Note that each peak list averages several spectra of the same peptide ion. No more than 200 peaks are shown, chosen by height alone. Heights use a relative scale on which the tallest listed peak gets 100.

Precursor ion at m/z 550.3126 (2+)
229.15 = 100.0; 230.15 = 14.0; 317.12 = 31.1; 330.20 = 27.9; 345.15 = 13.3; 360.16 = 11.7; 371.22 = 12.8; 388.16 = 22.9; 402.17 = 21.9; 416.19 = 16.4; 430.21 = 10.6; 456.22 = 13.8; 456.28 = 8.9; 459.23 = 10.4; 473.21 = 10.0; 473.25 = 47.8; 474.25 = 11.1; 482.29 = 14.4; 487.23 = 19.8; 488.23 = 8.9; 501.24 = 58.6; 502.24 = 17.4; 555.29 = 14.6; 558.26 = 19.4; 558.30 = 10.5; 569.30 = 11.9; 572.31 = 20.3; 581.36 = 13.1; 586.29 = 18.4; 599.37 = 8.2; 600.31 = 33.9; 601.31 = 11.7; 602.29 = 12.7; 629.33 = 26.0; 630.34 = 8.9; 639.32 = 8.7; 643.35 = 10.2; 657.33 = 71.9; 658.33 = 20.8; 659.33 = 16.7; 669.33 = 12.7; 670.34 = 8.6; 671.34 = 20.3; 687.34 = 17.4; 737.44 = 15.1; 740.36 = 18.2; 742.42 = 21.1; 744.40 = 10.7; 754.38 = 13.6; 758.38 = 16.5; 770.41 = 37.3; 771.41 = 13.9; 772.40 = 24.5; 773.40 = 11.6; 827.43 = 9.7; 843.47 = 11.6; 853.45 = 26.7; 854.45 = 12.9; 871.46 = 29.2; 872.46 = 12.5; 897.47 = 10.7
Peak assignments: y2 229.15, y2 13C 230.15, int. C(cam)GV 317.12, y3 330.20, b3 345.15, int. VGLT 371.22, int. AC(cam)GV 388.16, b4 402.17, int. C(cam)GVV 416.19, a5 473.25, a5 13C 474.25, y5-H2O 482.29, b5 501.24, b5 13C 502.24, a6 572.31, y6-H2O 581.36, y6 599.37, b6 600.31, b6 13C 601.31, a7 629.33, a7 13C 630.34, b7-H2O 639.32, b7 657.33, b7 13C 658.33, b7 13C2 659.33, y8-H2O 737.44, a8 742.42, b8 770.41, b8 13C 771.41, a9 843.47, b9-H2O 853.45, b9-H2O 13C 854.45, b9 871.46, b9 13C 872.46, y9-H2O 897.47
Best hit: LAC(cam)GVVGLTPL
P(correct): 99%
Elemental formula: C49H86N12O14S
Order not fixed by the main ion series: L1-C3, P10-L11

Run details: In terms of species, the sample is from Zea mays. Frag. method: CID.